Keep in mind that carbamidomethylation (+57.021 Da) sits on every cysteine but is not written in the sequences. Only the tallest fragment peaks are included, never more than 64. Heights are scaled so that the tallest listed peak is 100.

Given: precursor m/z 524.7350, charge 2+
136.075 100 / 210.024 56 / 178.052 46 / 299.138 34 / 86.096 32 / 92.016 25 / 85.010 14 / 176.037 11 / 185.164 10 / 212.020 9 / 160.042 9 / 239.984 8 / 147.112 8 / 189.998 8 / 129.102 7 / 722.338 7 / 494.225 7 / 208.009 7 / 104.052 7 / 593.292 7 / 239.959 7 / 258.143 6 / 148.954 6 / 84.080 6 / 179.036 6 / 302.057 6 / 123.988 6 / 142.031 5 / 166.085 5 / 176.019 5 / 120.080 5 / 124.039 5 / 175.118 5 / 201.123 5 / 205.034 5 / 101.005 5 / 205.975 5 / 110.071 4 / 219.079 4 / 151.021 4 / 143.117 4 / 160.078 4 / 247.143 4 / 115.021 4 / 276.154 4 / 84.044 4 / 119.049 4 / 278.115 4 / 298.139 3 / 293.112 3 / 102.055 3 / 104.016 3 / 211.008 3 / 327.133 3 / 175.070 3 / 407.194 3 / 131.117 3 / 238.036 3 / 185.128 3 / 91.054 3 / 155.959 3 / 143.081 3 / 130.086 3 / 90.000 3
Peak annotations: 147.11 y1, 276.15 y2, 407.19 y3, 494.23 y4, 593.29 y5, 722.34 y6, 327.13 b2, 129.10 y1-H2O, 130.09 y1-NH3, 258.14 y2-H2O, 299.14 a2, 84.04 immonium E-H2O, 84.08 immonium K-NH3, 102.06 immonium E, 104.05 immonium M, 136.08 immonium Y
Suggested sequence: YYEVSMEK (prob. 90%)
Modifications: none; Molecular formula: C47H69N9O16S; Theoretical neutral mass: 1047.4583 Da; Precursor error: -2.7 ppm; Matched intensity: 35%; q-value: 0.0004; From protein: Coronin-2A (Coro2a, Q8C0P5); Organism: Mus musculus; Neutral mass: 1047.455 Da; Order not fixed by the main ion series: none

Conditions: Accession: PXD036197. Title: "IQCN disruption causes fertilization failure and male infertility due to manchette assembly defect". Species of origin: Mus musculus. The study examines how loss of the IQ-motif protein IQCN causes sperm head defects and fertilization failure. Calmodulin was immunoprecipitated from testes of wild-type and Iqcn knockout mice (two per group) and co-precipitated proteins were quantified label-free by LC-MS to find calmodulin-binding proteins altered by IQCN loss. Proteolytic enzyme: trypsin. Spectra were acquired on Q Exactive HF. Where isotope peaks gave a fragment's charge, it was converted to its singly charged m/z.